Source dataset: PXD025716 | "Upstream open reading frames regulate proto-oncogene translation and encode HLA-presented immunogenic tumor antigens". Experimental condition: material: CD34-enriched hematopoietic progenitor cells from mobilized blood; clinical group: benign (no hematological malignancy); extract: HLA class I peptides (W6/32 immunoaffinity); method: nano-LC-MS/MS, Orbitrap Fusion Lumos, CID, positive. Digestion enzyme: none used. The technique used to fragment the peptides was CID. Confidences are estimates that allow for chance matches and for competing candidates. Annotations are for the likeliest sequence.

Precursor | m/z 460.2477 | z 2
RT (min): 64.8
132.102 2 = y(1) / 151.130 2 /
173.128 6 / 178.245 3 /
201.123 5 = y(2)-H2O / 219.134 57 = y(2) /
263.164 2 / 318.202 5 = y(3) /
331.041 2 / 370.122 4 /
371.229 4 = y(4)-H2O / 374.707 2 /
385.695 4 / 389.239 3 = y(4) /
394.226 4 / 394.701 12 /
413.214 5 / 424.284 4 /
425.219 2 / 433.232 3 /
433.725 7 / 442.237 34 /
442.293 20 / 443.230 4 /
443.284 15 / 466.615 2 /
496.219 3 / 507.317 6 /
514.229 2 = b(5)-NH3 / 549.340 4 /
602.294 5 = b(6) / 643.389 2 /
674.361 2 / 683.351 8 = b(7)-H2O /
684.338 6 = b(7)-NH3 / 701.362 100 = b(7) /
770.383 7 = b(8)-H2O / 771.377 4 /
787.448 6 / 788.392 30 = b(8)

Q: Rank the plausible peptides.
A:
1) QPASFAVSL (confidence 0.99)

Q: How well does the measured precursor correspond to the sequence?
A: -0.3 ppm, based on a calculated m/z of 460.2478.

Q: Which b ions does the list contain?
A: b6, b7 and b8.

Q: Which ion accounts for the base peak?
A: That's b(7) at m/z 701.362, in other words the first 7 residues (QPASFAV), charge 1+.